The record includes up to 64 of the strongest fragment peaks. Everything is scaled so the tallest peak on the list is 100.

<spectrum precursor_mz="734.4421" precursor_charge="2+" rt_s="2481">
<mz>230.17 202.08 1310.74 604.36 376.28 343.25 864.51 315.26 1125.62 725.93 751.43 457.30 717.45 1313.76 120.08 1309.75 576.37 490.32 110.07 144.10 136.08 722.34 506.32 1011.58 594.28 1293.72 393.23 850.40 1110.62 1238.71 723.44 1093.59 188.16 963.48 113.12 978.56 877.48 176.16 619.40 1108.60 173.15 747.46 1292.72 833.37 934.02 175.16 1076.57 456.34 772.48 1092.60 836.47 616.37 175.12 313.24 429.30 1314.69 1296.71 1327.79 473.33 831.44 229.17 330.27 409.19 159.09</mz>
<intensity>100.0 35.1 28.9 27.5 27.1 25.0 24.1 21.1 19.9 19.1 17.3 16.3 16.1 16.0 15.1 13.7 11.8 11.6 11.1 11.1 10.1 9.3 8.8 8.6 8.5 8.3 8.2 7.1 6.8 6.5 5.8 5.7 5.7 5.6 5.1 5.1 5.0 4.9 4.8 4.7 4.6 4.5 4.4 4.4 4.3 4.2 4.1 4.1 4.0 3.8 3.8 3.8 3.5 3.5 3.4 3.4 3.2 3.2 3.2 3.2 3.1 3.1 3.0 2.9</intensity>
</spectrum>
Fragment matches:
y1 +K(tmt): 376.28
y2 +N: 490.32
y4 +LN: 717.45
y6 +FF: 1011.58
y7 +N: 1125.62
b1 +(tmt)-I: 343.25
b2 +N: 457.30
b3 +F: 604.36
b4 +F: 751.43
b5 +L: 864.51
b6 +N: 978.56
b7 +N: 1092.60
y7-NH3: 1108.60
a1: 315.26
a2: 429.30
a3: 576.37
a4: 723.44
precursor-NH3++: 725.93
int NFF: 409.19
Imm-F: 120.08
whole tag: 230.17
Matches: {"(tmt)-INFFLNNK(tmt)": "very strong, 99%"}
Mods: a TMT 6/10/11-plex tag on the N-terminus and a TMT 6/10/11-plex tag on K8
Formula: C64[13C]8H112N14[15N]2O16
Theoretical neutral mass: 1466.8651 Da
Matched intensity: 56%
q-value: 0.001
Observed mass: 1466.870 Da

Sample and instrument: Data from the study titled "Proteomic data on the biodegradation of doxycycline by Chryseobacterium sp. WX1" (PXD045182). The analysed material came from Chryseobacterium sp. P567. The peptides result from digestion with trypsin. The instrument in this experiment was Orbitrap Exploris 480; ions were fragmented by HCD.